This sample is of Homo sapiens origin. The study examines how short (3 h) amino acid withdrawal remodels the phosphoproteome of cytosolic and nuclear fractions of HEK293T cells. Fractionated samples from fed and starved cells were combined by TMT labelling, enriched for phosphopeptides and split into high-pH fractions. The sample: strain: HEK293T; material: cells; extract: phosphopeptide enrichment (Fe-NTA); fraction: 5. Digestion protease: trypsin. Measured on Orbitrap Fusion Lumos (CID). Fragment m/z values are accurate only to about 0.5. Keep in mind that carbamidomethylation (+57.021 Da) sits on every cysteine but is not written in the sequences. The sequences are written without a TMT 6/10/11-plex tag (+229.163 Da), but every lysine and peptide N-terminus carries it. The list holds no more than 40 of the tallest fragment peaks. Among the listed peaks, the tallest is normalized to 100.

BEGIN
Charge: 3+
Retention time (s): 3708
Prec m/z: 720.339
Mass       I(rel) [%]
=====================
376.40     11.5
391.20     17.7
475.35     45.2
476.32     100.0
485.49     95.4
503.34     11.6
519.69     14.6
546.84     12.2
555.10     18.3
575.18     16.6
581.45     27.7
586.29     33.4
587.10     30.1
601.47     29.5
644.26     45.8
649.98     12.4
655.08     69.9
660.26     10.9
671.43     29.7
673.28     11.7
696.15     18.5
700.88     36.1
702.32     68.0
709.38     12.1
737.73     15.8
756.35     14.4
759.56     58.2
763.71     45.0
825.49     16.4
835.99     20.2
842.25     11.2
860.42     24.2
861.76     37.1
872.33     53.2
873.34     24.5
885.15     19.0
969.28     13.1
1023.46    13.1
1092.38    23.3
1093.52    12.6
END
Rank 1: SNSGLATYS[+79.9663]PPMGPVSER (confident, 99%)
Modified residues: phosphorylation on S9
Chemical formula: C86[13C]4H145N23[15N]O33PS
Bonds covered: 8 of 17
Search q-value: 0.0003
Protein match: Neurofibromin (NF1, P21359)
Protein positions: 856-873
Protein's organism: Homo sapiens
Measured neutral mass: 2157.995 Da
What each peak is: y3 +SER 391.20, y6 +GPV 644.26, y8 +PM 872.33, y9 +P 969.28, y9²⁺ 485.49, y12²⁺ +TYS[+79.9663] 700.88, b4 575.18, b7 +LAT 860.42, b8 +Y 1023.46, b15²⁺ 885.15, y10-H3PO4²⁺ 519.69, y11-H3PO4²⁺ 601.47, b9-H3PO4²⁺ 546.84, b12-H3PO4²⁺ 709.38, b13-H3PO4²⁺ 737.73, b15-H3PO4²⁺ 835.99, y8 isotope 873.34